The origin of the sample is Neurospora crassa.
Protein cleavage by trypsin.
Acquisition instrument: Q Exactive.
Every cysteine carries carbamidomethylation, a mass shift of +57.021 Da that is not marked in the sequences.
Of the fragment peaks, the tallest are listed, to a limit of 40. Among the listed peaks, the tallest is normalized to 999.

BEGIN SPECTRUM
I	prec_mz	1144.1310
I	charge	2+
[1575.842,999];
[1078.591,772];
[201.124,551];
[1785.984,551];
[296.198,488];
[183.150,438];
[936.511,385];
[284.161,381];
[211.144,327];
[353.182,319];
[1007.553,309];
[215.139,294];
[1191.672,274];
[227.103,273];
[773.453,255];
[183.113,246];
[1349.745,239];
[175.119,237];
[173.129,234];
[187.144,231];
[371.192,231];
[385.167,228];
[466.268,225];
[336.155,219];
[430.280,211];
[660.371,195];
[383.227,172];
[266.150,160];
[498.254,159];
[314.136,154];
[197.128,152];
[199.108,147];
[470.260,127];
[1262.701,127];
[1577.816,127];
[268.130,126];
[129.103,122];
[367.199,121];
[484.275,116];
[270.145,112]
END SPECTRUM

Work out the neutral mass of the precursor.
By the relation M = (m/z − 1.00728) × 2, M is 2286.247 Da.

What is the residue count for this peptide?
22 residues.

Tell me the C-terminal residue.
R (arginine).

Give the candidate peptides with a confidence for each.
VTISTPLPESAIAAYLTELAAR
Match probability: 99%
Close rivals: n/a

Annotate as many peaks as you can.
{"a2": 173.129, "y1": 175.119, "b2-H2O": 183.113, "internal-PL-CO": 183.150, "internal-TI-CO": 187.144, "internal-TI-H2O": 197.128, "internal-TP": 199.108, "b2": 201.124, "internal-PL": 211.144, "internal-TI": 215.139, "internal-PE": 227.103, "b3-H2O": 296.198, "internal-PES": 314.136, "b4-H2O": 383.227, "y4": 430.280, "b5-H2O": 484.275, "internal-PESAI": 498.254, "y6": 660.371, "y7": 773.453, "y8": 936.511, "y9": 1007.553, "y10": 1078.591, "y11": 1191.672, "y12": 1262.701, "y13": 1349.745, "y15": 1575.842, "y17": 1785.984}

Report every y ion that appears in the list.
y1, y4, y6, y7, y8, y9, y10, y11, y12, y13, y15 and y17.